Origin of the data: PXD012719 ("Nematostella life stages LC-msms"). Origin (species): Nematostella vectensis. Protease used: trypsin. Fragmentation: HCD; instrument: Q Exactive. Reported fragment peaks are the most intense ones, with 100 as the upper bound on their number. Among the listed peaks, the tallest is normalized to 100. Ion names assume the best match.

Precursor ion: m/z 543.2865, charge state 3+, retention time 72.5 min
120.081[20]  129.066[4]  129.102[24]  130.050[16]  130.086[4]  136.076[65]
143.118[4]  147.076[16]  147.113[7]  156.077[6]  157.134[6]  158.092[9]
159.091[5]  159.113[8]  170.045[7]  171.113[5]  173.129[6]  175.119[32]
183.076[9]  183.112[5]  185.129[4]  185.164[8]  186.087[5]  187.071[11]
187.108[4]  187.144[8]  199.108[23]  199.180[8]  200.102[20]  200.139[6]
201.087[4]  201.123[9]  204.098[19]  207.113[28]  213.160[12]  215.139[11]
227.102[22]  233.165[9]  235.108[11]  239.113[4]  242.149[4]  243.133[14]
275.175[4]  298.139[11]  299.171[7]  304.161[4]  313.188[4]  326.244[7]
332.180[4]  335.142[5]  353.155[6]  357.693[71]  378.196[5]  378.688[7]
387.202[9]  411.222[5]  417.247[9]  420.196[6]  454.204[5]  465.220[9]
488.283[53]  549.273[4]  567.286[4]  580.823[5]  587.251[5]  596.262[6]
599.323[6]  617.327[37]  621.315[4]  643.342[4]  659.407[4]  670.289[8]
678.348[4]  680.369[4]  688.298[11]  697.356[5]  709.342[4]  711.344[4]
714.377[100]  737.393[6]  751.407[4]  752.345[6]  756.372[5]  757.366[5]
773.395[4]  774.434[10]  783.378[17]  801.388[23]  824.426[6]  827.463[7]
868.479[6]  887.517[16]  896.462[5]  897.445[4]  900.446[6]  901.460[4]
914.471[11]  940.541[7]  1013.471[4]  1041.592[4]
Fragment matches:
175.119: y1
304.161: y2
417.247: y3
488.283: y4
617.327: y5
714.377: y6
357.693: y6^2
827.463: y7
940.541: y8
1041.592: y9
235.108: b2
587.251: b5
688.298: b6
801.388: b7
914.471: b8
158.092: y1-NH3
697.356: y6-NH3
580.823: y10-H2O^2
670.289: b6-H2O
783.378: b7-H2O
896.462: b8-H2O
897.445: b8-NH3
207.113: a2
773.395: a7
157.134: internal AL-CO
183.076: internal EA-H2O
185.129: internal AL
187.144: internal TL-CO
199.108: internal PE-CO
201.087: internal EA
215.139: internal TL
227.102: internal PE
239.113: internal HT
243.133: internal LE
298.139: internal PEA
353.155: internal TNH
411.222: internal LPEA
454.204: internal TNHT
136.076: imm. Y
Interpretation: AYTNHTLLPEALER, probability 99%
Modified residues: none
Elemental formula: C72H114N20O23
Calculated mass: 1626.8366 Da
Precursor error: +0.7 ppm
Protein match: Alpha-1,4 glucan phosphorylase (NEMVEDRAFT_v1g246875, A7SR65)
Species: Nematostella vectensis
Neutral mass: 1626.838 Da
Order not shown by the fragments: A1-Y2, T3-H5